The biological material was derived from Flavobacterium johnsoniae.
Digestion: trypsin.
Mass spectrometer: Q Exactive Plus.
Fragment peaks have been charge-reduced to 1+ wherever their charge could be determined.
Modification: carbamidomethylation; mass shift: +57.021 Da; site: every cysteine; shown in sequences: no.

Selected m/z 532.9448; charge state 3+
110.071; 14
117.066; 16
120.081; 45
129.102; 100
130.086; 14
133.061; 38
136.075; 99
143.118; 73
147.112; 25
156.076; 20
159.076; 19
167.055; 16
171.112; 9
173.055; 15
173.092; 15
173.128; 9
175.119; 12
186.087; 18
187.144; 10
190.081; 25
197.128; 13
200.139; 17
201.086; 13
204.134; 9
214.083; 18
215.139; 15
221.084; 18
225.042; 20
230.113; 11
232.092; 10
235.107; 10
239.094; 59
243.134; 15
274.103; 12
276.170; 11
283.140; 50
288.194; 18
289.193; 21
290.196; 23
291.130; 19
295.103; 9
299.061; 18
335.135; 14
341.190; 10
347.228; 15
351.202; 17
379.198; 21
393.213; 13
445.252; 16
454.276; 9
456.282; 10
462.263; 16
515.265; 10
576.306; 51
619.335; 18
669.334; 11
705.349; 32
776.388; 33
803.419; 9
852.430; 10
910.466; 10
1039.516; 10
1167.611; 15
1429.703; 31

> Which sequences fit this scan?
KLDVYTTAENSSLR - 0.99

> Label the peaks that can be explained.
175.119: y1 +R | 462.263: y4 +SSL | 576.306: y5 +N | 705.349: y6 +E | 776.388: y7 +A | 456.282: b4 | 619.335: b5 +Y | 803.419: b7-H2O | 136.075: immonium Y

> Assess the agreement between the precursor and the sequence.
Referenced to the computed m/z of 532.9458, the error is -1.8 ppm.

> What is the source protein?
Candidate beta-glycosidase Glycoside hydrolase family 30 (Fjoh_1563, A5FJM1), residues 38 to 51.

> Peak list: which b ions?
b4 and b5.